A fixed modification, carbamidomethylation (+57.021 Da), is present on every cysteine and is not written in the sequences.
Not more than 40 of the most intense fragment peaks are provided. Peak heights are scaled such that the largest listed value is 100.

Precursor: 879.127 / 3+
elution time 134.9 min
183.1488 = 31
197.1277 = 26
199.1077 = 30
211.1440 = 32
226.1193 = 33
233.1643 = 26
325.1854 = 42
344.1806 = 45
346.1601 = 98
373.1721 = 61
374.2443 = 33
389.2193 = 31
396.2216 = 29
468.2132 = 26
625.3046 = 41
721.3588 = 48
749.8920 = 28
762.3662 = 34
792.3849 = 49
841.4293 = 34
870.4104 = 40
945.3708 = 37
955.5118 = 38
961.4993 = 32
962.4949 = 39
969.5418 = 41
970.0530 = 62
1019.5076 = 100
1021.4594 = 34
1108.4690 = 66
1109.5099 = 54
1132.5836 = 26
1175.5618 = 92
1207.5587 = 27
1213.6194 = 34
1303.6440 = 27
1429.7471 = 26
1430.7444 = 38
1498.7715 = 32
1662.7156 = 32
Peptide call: LSYVAAGDLAPINAFIGGLAAQEVM(ox)K
Confidence: toss-up, 60%
Peak assignments: 1019.5076 (y10); 792.3849 (y7); 721.3588 (y6); 962.4949 (y9); 955.5118 (y10-CH4SO); 841.4293 (y25+++); 961.4993 (b10); 1132.5836 (y11)

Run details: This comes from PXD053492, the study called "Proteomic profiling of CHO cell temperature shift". organism=Cricetulus griseus. Sample conditions: strain: CHO-K1 (monoclonal antibody producing); material: cells; medium: SFM-II; treatment: temperature shift to 31 °C. The protease used was trypsin. Instrument used: Orbitrap Eclipse. Fragmentation used: HCD.